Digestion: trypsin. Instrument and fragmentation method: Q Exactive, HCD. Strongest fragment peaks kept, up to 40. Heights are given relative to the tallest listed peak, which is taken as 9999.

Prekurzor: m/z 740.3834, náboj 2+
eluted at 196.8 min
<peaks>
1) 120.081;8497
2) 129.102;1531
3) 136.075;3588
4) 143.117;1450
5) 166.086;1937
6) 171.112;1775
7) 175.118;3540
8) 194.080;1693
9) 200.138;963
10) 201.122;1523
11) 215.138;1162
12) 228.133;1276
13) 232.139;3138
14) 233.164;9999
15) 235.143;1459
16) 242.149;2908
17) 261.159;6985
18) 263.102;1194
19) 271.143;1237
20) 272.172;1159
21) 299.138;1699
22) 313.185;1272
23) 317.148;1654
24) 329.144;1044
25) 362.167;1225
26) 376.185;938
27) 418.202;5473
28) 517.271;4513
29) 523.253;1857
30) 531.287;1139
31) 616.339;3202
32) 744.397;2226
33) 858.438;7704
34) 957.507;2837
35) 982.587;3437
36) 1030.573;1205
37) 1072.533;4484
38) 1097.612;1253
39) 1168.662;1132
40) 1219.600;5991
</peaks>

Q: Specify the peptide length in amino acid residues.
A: 13 residues.

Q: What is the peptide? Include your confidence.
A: FLFDVNQVVGEGR (confident)

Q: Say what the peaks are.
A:
  120.08 imm. F
  175.12 y1
  200.14 internal QV-28
  228.13 internal QV
  232.14 y2
  233.16 a2
  261.16 b2
  263.10 internal FD
  329.14 internal DVN
  362.17 internal FDV
  376.19 internal LFD
  418.20 y4
  517.27 y5
  523.25 b4
  616.34 y6
  744.40 y7
  858.44 y8
  957.51 y9
  1072.53 y10
  1219.60 y11

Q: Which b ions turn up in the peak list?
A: b2 and b4.

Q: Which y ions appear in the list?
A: y1, y2, y4, y5, y6, y7, y8, y9, y10 and y11.

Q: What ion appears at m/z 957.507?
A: Ion: y9. m/z: 957.507. Corresponds to the last 9 residues (VNQVVGEGR), charge 1+.